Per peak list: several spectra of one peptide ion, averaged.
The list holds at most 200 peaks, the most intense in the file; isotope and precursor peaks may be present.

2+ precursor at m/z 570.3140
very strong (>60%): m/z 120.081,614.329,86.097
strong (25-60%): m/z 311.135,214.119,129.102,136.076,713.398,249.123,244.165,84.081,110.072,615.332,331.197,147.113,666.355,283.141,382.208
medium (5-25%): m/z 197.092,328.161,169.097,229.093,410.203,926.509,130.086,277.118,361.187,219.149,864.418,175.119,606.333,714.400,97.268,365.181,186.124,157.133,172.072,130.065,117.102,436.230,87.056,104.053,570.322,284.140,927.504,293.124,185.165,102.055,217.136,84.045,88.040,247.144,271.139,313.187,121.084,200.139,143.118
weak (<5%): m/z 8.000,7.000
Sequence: VNGGVVPWSPK (confidence 99%)
Modifications: none; Formula: C53H82N14O14; Calculated monoisotopic mass: 1138.6135 Da; Intensity explained: 47%; Taxon: Escherichia coli; Order not shown by the fragments: V1-N2, P7-W8
Peak annotations:
y5: 614.329
b4-NH3: 311.135
b2: 214.119
y1-H2O: 129.102
y6: 713.398
y2: 244.165
immonium K-NH3: 84.081
y5+i: 615.332
y3: 331.197
y1: 147.113
b2-NH3: 197.092
b4: 328.161
int(NGG): 229.093
b5-NH3: 410.203
y9: 926.509
y1-NH3: 130.086
y6+i: 714.400
a2: 186.124
immonium N: 87.056
prec(2+): 570.322
y9+i: 927.504
b3: 271.139
y3-H2O: 313.187

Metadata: Species of origin: Escherichia coli. MS2 fragmentation method: HCD.